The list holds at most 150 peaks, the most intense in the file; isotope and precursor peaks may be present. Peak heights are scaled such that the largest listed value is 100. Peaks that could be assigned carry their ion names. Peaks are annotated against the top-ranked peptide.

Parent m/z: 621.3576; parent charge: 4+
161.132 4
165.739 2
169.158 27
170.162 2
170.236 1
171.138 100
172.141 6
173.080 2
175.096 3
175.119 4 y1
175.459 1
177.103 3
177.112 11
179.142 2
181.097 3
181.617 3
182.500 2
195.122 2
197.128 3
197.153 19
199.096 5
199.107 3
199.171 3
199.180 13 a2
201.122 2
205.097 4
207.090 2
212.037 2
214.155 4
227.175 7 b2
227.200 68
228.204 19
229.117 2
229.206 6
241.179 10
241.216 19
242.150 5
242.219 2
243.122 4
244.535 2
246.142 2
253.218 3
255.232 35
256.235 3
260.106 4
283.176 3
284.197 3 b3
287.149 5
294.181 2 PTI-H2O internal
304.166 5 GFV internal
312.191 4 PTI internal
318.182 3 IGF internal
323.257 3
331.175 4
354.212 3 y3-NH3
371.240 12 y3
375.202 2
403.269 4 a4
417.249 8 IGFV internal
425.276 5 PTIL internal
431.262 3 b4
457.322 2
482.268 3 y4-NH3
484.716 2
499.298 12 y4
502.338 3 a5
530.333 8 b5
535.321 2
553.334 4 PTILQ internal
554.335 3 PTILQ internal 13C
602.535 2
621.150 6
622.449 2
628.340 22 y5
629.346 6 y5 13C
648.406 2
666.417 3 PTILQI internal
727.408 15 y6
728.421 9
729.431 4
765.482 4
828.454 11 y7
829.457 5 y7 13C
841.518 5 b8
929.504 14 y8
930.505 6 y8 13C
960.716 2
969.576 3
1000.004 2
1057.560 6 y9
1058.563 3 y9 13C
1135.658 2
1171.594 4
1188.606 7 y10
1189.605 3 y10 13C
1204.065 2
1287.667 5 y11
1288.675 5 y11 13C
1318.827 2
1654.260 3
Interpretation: IIGFVPTILQIVMQTTVEQPVR, probability 99%
Error: -0.6 ppm; Explained intensity: 32%; Bonds covered: 15 of 21; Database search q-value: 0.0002; Source protein: GH01576p (msk, Q86NK4); Position in protein: 34-55

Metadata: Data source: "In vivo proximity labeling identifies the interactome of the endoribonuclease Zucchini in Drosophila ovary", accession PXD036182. Sample from Drosophila melanogaster. Experimental condition: material: ovary; extract: streptavidin-enriched biotinylated peptides. Proteins were proteolysed with trypsin. MS instrument: Orbitrap Eclipse | fragmentation: HCD.